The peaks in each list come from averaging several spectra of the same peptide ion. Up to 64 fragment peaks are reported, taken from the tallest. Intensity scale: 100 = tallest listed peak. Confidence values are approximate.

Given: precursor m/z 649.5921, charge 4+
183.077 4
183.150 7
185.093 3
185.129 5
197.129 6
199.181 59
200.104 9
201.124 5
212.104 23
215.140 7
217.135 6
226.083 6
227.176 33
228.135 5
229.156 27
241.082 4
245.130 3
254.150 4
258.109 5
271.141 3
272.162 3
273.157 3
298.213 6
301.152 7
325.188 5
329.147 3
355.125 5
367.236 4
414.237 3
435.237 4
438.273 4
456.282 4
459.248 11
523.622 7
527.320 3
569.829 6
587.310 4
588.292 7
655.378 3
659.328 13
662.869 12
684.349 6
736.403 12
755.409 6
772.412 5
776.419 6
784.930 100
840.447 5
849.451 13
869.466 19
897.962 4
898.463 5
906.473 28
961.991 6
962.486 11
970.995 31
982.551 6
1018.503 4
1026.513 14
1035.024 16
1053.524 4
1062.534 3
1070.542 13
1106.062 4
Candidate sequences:
#1 LLASAAQENEPFWRLPLAEFHR (prob. 0.99)
Formula: C120H179N33O32 | Share of listed intensity explained: 79% | Bond coverage: 18 of 21
Ion assignments:
mz,ion
185.129,internal-LA
199.181,a2
200.104,internal-AQ
217.135,internal-PF-28
227.176,b2
245.130,internal-PF
254.150,internal-LAS-18
258.109,internal-QE
271.141,internal-AAQ
272.162,internal-LAS
298.213,b3
301.152,internal-ASAA
329.147,internal-AQE
367.236,b4-18
435.237,y7^2+
438.273,b5-18
456.282,b5
459.248,y3
523.622,y12^3+
527.320,b6
569.829,y9^2+
587.310,internal-PFWR
588.292,y4
655.378,b7
659.328,y5
662.869,y10^2+
736.403,y11^2+
772.412,y6
776.419,y12-17^2+
784.930,y12^2+
840.447,y13-18^2+
849.451,y13^2+
869.466,y7
897.962,y14-17^2+
898.463,b9
906.473,y14^2+
961.991,y15-18^2+
962.486,y15-17^2+
970.995,y15^2+
982.551,y8
1026.513,y16-17^2+
1035.024,y16^2+
1070.542,y17^2+
1106.062,y18^2+

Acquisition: The sample material stems from Escherichia coli. Acquired with HCD fragmentation.